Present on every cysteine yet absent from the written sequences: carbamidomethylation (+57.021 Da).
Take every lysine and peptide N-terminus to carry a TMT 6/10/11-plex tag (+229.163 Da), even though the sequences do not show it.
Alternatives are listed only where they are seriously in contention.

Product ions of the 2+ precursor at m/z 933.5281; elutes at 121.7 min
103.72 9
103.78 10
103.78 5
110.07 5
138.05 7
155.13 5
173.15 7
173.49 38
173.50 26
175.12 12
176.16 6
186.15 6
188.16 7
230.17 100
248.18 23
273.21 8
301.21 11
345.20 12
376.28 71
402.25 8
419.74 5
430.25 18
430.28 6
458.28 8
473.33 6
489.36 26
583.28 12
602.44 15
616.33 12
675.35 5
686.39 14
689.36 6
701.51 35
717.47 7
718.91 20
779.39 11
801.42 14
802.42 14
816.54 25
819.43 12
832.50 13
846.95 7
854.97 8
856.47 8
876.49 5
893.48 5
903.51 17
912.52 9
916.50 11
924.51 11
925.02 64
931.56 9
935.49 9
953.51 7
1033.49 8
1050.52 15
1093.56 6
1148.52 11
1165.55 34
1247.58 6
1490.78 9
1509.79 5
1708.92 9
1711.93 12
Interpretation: AEWYRDDVLLK
Estimated probability: 99%
Other contenders: none
Monoisotopic mass: 1865.0453 Da; Matched intensity: 58%; Neutral mass: 1865.042 Da; Order taken from the database: none
Fragment annotation: y1 376.28 | y2 489.36 | y3 602.44 | y4 701.51 | y5 816.54 | y6 931.56 | y9^2 718.91 | b1 301.21 | b2 430.25 | b3 616.33 | b4 779.39 | b5 935.49 | b6 1050.52 | b7 1165.55 | b7^2 583.28 | b9^2 689.36 | b10 1490.78 | b6-17 1033.49 | b7-17 1148.52 | b8-17 1247.58 | a1 273.21 | a2 402.25 | prec-18^2 924.51 | prec-17^2 925.02 | whole tag 230.17

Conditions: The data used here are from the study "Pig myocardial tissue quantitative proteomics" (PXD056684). The specimen is from Sus scrofa domesticus. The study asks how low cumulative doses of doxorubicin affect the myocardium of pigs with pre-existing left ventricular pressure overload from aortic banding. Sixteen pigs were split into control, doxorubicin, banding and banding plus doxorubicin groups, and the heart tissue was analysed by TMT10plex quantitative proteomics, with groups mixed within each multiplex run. Proteins were cut into peptides with trypsin. Peptides were fragmented with HCD and the spectra were recorded on Orbitrap Fusion.